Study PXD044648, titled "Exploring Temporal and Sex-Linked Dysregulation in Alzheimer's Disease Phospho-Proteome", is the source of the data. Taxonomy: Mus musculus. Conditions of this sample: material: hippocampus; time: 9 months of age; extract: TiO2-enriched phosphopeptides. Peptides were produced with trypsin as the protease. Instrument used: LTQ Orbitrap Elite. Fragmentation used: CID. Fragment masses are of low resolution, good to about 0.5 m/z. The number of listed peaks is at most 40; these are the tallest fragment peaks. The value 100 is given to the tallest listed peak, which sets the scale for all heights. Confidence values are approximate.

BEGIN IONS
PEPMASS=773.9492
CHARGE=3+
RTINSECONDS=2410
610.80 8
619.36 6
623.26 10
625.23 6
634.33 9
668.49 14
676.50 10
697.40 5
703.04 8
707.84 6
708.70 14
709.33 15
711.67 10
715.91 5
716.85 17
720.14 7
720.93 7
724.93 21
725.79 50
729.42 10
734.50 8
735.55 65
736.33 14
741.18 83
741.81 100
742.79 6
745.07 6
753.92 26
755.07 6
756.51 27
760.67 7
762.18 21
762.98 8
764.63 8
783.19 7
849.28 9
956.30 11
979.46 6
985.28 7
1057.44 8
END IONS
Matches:
  KKGS(+79.97)LDS(+79.97)DNDDSDC(+57.02)PYSEK [0.80]
  KKGS(+79.97)LDSDNDDS(+79.97)DC(+57.02)PYSEK [0.05]
  something unlisted [0.15]
Localization is not certain.
Species: Mus musculus
Neutral mass: 2318.826 Da
Fragment annotation (first sequence): 610.80 is b10++; 619.36 is b11-H3PO4++; 623.26 is y5; 668.49 is b11++; 709.33 is b6; 711.67 is b12++; 720.14 is b13-H3PO4++; 741.18 is p-H3PO4+++; 783.19 is y6; 849.28 is b14++ or b15-H3PO4++; 979.46 is b16++; 985.28 is y8